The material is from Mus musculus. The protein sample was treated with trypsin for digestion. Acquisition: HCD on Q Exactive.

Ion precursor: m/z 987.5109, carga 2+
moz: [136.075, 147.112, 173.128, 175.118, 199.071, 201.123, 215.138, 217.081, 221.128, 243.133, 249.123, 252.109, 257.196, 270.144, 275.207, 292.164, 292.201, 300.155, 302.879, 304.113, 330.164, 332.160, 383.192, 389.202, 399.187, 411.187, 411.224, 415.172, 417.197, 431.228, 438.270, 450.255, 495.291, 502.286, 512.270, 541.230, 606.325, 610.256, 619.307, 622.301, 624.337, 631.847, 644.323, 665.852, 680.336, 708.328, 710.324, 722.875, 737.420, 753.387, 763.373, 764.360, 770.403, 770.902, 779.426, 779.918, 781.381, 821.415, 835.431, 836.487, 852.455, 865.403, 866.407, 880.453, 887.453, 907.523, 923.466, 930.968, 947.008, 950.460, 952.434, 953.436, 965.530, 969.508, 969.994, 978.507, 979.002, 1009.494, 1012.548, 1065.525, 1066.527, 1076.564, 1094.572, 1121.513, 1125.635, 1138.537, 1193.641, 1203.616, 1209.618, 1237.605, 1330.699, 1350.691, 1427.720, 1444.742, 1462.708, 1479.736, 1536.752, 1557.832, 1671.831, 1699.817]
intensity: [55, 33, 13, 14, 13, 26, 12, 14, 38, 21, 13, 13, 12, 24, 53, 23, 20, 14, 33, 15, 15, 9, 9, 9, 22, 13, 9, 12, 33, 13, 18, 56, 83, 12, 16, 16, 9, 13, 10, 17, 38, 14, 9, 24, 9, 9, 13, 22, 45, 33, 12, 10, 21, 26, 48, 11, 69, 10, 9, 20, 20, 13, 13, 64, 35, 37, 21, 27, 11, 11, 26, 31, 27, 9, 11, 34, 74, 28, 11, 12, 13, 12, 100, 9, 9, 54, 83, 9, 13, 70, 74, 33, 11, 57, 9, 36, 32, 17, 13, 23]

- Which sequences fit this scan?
  LSSELNHVQ(deam)EVLEGYKK (99%)

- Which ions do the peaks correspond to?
  immonium Y at 136.075, y1 at 147.112, a2 at 173.128, int. SE-H2O at 199.071, b2 at 201.123, int. EL-CO at 215.138, int. SE at 217.081, int. EL at 243.133, int. NH at 252.109, y2-H2O at 257.196, b3-H2O at 270.144, y2 at 275.207, int. YK at 292.164, int. LEG at 300.155, int. SSE at 304.113, int. SEL at 330.164, a4 at 389.202, b4-H2O at 399.187, b4 at 417.197, y3 at 438.270, y4 at 495.291, b5-H2O at 512.270, y5-H2O at 606.325, b11(2+) at 619.307, y5 at 624.337, b6 at 644.323, y11(2+) at 665.852, y12(2+) at 722.875, y6 at 737.420, a7 at 753.387, b7-H2O at 763.373, b7-NH3 at 764.360, y13-H2O(2+) at 770.403, y13-NH3(2+) at 770.902, b7 at 781.381, y14-NH3(2+) at 835.431, y7 at 836.487, a8 at 852.455, b8 at 880.453, y15(2+) at 887.453, y16(2+) at 930.968, y8 at 965.530, precursor-H2O(2+) at 978.507, precursor-NH3(2+) at 979.002, b9 at 1009.494, y9-H2O at 1076.564, y9 at 1094.572, b10-NH3 at 1121.513, b10 at 1138.537, y10 at 1193.641, b11 at 1237.605, y11 at 1330.699, b12 at 1350.691, y12-NH3 at 1427.720, y12 at 1444.742, b13-NH3 at 1462.708, b13 at 1479.736, b14 at 1536.752, y13 at 1557.832, a15 at 1671.831, b15 at 1699.817

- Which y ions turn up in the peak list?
  y1, y2, y3, y4, y5, y6, y7, y8, y9, y10, y11, y12, y13, y15 and y16.